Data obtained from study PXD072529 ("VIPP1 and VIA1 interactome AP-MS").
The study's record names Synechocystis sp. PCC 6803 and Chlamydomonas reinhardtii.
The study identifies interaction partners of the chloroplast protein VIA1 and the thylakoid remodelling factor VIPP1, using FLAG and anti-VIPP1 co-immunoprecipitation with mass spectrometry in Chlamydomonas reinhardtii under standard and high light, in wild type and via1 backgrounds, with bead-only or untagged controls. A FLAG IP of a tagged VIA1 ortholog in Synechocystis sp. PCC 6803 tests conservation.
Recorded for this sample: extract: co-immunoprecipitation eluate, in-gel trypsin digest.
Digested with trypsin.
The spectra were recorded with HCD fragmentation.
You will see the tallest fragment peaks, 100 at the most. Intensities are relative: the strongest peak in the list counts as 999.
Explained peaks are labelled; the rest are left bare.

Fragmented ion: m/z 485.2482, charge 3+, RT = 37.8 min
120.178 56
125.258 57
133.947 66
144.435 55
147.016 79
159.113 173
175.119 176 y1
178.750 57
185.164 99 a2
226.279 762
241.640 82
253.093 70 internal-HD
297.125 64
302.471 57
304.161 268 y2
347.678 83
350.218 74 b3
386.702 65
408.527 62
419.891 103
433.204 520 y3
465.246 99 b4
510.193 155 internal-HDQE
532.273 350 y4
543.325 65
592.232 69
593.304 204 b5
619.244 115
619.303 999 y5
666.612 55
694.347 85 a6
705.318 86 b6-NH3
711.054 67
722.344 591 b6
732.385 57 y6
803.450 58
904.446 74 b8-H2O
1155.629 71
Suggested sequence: LVHDQELSVEER, probability 0.99
Precursor error: +1.3 ppm
Matched intensity: 63%
Cleavages seen: 9 of 11
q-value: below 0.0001
Protein's organism: Chlamydomonas reinhardtii